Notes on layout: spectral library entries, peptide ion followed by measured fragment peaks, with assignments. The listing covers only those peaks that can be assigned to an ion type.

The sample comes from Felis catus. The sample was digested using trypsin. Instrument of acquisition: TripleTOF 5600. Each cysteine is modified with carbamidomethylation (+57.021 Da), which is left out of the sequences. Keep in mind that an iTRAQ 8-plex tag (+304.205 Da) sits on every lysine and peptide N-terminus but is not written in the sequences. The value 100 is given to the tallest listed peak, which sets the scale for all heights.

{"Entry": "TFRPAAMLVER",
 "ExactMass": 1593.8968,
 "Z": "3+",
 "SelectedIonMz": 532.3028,
 "ms2": [[104.0546, 8, "M immonium"], [158.0945, 16, "y1-NH3"], [175.1202, 81, "y1"], [240.1367, 25, "internal-PAA"], [287.1323, 11, "y2-NH3"], [355.2168, 9, "b3^2"], [386.2091, 8, "y3-NH3"], [403.2299, 9, "y3"], [406.2591, 20, "b1"], [484.2624, 11, "internal-PAAML"], [516.3156, 14, "y4"], [526.3088, 8, "prec-H2O^3"], [553.3266, 11, "b2"], [646.3725, 11, "b9^2"], [647.3574, 10, "y5"], [692.3949, 14, "b3-NH3"], [718.3959, 27, "y6"], [789.4396, 11, "y7"], [789.4590, 8, "b4-NH3"], [920.5679, 10, "a6"], [948.5593, 17, "b6"], [1079.6008, 7, "b7"], [1594.9117, 100, "prec"]]}
Estimated probability: 0.99

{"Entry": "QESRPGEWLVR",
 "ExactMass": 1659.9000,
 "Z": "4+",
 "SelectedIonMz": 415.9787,
 "ms2": [[112.0873, 17, "R-NH3 immonium"], [158.0909, 47, "y1-NH3"], [159.0928, 55, "W immonium"], [175.1189, 100, "y1"], [274.1907, 16, "y2"], [305.2088, 26, "whole tag"], [387.2642, 10, "y3"], [759.4067, 11, "y6"], [856.4549, 18, "y7"], [1228.6337, 12, "y10"]]}
Estimated probability: 0.99

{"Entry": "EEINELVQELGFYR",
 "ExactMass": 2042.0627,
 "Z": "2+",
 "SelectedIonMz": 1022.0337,
 "ms2": [[136.0762, 2, "Y immonium"], [175.1194, 5, "y1"], [321.1570, 1, "y2-NH3"], [434.2547, 11, "b1"], [468.2251, 1, "y3-NH3"], [535.2968, 2, "a2"], [542.2771, 3, "y4"], [563.3013, 8, "b2"], [655.3503, 3, "y5"], [676.3763, 3, "b3"], [790.4186, 2, "b4"], [912.4654, 3, "y7"], [919.4656, 4, "b5"], [1011.5356, 3, "y8"], [1013.5118, 3, "prec-NH3^2"], [1032.5516, 4, "b6"], [1124.6176, 2, "y9"], [1131.6289, 2, "b7"], [1367.6998, 7, "y11"], [1480.7698, 4, "y12"], [2043.0669, 100, "prec"]]}
Estimated probability: 0.99